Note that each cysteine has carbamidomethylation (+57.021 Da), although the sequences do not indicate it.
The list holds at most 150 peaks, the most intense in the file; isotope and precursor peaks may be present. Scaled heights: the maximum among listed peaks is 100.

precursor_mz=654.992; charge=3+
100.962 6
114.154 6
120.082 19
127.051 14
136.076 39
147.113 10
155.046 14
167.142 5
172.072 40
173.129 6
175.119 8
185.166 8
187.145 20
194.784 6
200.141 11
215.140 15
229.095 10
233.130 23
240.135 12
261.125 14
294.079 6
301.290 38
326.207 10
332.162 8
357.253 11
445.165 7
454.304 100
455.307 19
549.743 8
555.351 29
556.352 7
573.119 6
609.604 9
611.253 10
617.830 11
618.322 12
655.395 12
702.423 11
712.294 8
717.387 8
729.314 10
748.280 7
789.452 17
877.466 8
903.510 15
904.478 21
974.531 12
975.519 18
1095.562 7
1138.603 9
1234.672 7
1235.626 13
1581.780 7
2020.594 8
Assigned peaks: Imm-F (120.082); Imm-Y (136.076); y1 (147.113); b2-NH3 (155.046); b2 (172.072); NN internal (229.095); PY-CO internal (233.130); PY internal (261.125); PYA internal (332.162); y3 (357.253); y4 (454.304); y4 iso1 (455.307); y5 (555.351); y5 iso1 (556.352); b6-NH3 (611.253); y11²⁺ (617.830); y6 (702.423); b7-NH3 (712.294); b7 (729.314); y7 (789.452); y9 (974.531)
Best match: GNIDNNTPYANSFTPPIK
Probability: 0.99
Modified residues: none; Share of listed intensity explained: 55%; Bond coverage: 9 of 17; Protein: EGF-like repeat and discoidin I-like domain-containing protein 3 (EDIL3, O43854); Protein's organism: Homo sapiens; Neutral mass: 1961.954 Da; Order taken from the database: G1-N2, I3-T7, P8-Y9, A10-N11, P16-I17

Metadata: The sample comes from Homo sapiens. Enzyme used for proteolysis: trypsin. Spectra were acquired by HCD fragmentation; the instrument was Q Exactive HF-X.